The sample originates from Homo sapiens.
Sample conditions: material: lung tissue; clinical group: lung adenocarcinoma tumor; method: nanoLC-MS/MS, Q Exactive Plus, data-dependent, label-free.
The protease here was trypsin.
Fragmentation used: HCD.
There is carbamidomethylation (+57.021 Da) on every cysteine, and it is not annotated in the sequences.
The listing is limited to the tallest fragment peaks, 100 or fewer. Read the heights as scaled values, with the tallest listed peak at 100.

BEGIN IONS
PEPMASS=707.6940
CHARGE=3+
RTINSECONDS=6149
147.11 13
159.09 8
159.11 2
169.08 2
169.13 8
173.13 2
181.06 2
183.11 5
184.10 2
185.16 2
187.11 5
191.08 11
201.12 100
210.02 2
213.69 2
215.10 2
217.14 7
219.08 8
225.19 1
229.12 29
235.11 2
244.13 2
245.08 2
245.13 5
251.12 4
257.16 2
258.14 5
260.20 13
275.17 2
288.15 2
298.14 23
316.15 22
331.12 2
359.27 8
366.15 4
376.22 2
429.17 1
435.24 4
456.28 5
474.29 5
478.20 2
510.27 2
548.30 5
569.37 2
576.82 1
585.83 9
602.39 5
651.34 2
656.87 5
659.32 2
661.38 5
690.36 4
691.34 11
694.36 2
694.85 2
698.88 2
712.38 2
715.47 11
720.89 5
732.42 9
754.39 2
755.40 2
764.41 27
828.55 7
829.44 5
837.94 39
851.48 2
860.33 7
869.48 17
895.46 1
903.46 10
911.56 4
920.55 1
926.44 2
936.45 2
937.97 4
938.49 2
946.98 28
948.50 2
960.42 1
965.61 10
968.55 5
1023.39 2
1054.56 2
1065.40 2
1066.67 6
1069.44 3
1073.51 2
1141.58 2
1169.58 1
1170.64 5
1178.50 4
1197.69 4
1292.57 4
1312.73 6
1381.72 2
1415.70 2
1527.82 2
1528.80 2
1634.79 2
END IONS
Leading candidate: DLSMFSQN[Deamidated]MTHIIKDVIK [firm]
Mods: deamidation on N8
Share of listed intensity explained: 67%
Taxon: Homo sapiens
Measured neutral mass: 2120.060 Da
Order not shown by the fragments: D1-L2
Annotated peaks:
| m/z | ion |
|---|---|
| 147.11 | y1 +K |
| 260.20 | y2 +I |
| 359.27 | y3 +V |
| 474.29 | y4 +D |
| 602.39 | y5 +K |
| 715.47 | y6 +I |
| 828.55 | y7 +I |
| 965.61 | y8 +H |
| 1066.67 | y9 +T |
| 1197.69 | y10 +M |
| 1312.73 | y11 +N[Deamidated] |
| 656.87 | y11++ |
| 720.89 | y12++ +Q |
| 1527.82 | y13 +S |
| 764.41 | y13++ |
| 837.94 | y14++ +F |
| 903.46 | y15++ +M |
| 946.98 | y16++ +S |
| 229.12 | b2 +DL |
| 316.15 | b3 +S |
| 456.28 | y4-H2O |
| 712.38 | y12-NH3++ |
| 755.40 | y13-H2O++ |
| 829.44 | y14-NH3++ |
| 937.97 | y16-H2O++ |
| 298.14 | b3-H2O |
| 201.12 | a2 |
| 288.15 | a3 |
| 187.11 | int(DV-CO) |
| 191.08 | int(SM-CO) |
| 215.10 | int(DV) |
| 219.08 | int(SM) |
| 235.11 | int(FS) |
| 244.13 | int(KD) |
| 331.12 | int(SQN[Deamidated]) |
| 366.15 | int(SMF) |